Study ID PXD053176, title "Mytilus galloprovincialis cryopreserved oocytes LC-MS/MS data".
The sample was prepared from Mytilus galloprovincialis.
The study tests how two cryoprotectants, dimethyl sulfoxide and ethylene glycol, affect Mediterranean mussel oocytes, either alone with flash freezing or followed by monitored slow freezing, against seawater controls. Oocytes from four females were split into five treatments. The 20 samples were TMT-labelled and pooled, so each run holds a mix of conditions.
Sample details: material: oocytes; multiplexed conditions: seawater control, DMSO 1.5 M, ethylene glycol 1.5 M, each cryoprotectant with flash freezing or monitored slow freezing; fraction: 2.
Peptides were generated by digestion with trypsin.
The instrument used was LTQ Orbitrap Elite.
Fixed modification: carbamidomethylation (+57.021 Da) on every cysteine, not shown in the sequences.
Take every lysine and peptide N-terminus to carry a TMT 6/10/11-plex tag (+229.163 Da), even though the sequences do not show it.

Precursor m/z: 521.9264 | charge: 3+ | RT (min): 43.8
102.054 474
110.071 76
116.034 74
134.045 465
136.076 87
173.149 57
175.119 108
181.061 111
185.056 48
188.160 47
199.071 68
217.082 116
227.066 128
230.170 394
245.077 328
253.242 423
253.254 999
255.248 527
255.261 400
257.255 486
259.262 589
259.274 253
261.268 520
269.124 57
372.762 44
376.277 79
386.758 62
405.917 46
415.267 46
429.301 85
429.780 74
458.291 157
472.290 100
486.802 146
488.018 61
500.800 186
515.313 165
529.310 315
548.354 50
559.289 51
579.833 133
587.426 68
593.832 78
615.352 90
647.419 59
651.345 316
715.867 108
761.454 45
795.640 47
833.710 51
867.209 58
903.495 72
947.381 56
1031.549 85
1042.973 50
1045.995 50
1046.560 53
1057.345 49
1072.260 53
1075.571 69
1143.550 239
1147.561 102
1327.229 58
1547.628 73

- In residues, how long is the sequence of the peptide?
  A total of 12 residues.

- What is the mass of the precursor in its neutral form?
  Evaluating 3 × (m/z − 1.00728) gives 1562.757 Da.

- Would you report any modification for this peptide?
  No modification to report.

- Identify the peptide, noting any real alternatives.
  * KGQGGGGGEDED (firm)

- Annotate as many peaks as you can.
  102.054 -> imm. E, 116.034 -> y1-H2O, 134.045 -> y1, 230.170 -> tag ion, 245.077 -> y2-H2O, 386.758 -> b3++, 415.267 -> b4++, 472.290 -> b6++, 500.800 -> b7++, 529.310 -> b8++, 587.426 -> b1, 593.832 -> b9++, 651.345 -> b10++, 715.867 -> b11++

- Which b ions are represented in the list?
  b1, b3, b4, b6, b7, b8, b9, b10 and b11.

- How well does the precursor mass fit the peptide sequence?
  A theoretical m/z of 521.9266 puts the error at -0.3 ppm.

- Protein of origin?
  Small ribosomal subunit protein uS4 (MGAL_10B044863, A0A8B6H5I1), residues 179 to 190.